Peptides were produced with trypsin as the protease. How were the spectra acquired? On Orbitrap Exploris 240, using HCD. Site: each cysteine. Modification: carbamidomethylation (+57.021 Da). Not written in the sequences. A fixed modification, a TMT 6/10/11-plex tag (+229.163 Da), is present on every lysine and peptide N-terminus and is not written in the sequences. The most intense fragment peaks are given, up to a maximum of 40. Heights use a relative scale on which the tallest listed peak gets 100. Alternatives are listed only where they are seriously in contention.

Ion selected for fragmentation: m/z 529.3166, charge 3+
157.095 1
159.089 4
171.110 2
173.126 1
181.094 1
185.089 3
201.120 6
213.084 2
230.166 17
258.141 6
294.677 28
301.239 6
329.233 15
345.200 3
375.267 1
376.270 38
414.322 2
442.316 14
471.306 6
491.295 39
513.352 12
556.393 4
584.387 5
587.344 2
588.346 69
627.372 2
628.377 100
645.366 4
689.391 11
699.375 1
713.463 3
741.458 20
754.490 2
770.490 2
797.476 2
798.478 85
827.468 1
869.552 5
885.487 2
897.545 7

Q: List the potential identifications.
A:
1) VLADLGVTPDK	0.99

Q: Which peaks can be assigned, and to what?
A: y1 +K = 376.270, y2 +D = 491.295, y3 +P = 588.346, y3²⁺ = 294.677, y4 +T = 689.391, y4²⁺ = 345.200, b1 +V = 329.233, b2 +L = 442.316, b3 +A = 513.352, b4 +D = 628.377, b5 +L = 741.458, b6 +G = 798.478, b7 +V = 897.545, y6-H2O = 827.468, a1 = 301.239, a2 = 414.322, a5 = 713.463, a6 = 770.490, a7 = 869.552, int(GV) = 157.095, int(LG) = 171.110, int(VT-CO) = 173.126, int(PD-CO) = 185.089, int(VT) = 201.120, int(PD) = 213.084, int(GVT) = 258.141, intact tag = 230.166

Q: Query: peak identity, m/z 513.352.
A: m/z 513.352 is labelled b3, which refers to the first 3 residues (VLA), charge 1+.

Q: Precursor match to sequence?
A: Calculated m/z: 529.3237; error: -13.4 ppm.